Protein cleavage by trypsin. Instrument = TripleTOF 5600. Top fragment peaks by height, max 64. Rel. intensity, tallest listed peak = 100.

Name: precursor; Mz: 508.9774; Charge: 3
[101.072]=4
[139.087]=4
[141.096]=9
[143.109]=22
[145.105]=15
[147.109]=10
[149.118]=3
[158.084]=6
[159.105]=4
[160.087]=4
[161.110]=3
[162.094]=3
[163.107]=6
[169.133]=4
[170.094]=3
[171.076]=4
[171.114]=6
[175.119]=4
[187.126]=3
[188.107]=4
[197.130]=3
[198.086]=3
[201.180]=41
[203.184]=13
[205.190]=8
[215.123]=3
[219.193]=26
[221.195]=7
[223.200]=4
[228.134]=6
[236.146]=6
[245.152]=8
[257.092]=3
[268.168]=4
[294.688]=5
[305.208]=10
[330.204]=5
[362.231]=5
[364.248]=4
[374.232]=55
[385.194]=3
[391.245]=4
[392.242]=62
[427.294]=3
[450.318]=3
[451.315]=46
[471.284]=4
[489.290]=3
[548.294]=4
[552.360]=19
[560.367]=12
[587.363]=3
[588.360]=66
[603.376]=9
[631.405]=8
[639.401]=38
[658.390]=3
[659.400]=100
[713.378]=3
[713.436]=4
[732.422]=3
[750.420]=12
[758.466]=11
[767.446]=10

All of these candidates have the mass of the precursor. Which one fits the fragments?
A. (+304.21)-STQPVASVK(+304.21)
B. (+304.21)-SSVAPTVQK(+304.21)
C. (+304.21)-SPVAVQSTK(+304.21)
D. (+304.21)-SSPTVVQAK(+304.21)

Answer: C
b and y ions with a match: 2 for A, 2 for B, 9 for C and 2 for D.

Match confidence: high
Assigned peaks:
228.134,VQ internal
268.168,y2-NH3++
305.208,whole tag
364.248,a1+
392.242,b1+
451.315,y1+
471.284,b2-H2O+
489.290,b2+
552.360,y2+
560.367,a3+
588.360,b3+
631.405,a4+
639.401,y3+
659.400,b4+
750.420,y4-NH3+
758.466,b5+
767.446,y4+